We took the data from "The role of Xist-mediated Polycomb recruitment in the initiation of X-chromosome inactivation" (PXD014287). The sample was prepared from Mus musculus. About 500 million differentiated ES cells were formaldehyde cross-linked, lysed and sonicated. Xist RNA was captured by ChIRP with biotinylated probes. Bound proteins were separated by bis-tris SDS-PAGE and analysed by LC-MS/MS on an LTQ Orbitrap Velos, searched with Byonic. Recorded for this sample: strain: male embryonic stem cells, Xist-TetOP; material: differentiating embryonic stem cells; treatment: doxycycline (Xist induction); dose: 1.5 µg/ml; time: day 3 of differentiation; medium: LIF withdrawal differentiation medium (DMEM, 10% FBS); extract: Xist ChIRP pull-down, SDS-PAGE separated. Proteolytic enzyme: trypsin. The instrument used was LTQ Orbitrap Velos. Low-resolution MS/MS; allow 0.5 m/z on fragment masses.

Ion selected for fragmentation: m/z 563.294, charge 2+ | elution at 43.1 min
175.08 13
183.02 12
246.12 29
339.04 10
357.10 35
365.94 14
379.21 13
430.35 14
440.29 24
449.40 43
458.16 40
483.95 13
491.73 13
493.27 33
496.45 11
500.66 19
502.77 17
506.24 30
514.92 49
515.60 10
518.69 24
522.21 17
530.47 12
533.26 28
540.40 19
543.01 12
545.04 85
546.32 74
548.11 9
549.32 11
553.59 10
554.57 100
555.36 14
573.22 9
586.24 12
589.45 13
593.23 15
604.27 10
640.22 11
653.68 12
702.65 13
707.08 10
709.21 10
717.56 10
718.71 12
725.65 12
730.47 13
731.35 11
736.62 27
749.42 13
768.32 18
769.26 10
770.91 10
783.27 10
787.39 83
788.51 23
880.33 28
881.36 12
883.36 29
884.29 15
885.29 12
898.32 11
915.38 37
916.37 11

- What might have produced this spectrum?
  PLQGHAFEAR
Assignment confidence: 99%

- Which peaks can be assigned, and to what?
  * 175.08 = y1
* 246.12 = y2
* 522.21 = y4
* 593.23 = y5
* 730.47 = y6
* 787.39 = y7
* 915.38 = y8
* 458.16 = y8++
* 514.92 = y9++
* 339.04 = b3
* 533.26 = b5
* 604.27 = b6
* 880.33 = b8
* 379.21 = b4-NH3
* 586.24 = b6-H2O
* 183.02 = a2
* 357.10 = y3-H2O or y6-H2O++
* 554.57 = p-H2O++
* 788.51 = y7 13C
* 881.36 = b8 13C
* 916.37 = y8 13C

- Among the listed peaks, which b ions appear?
  b3, b5, b6 and b8.

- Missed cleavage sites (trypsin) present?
  No site was missed.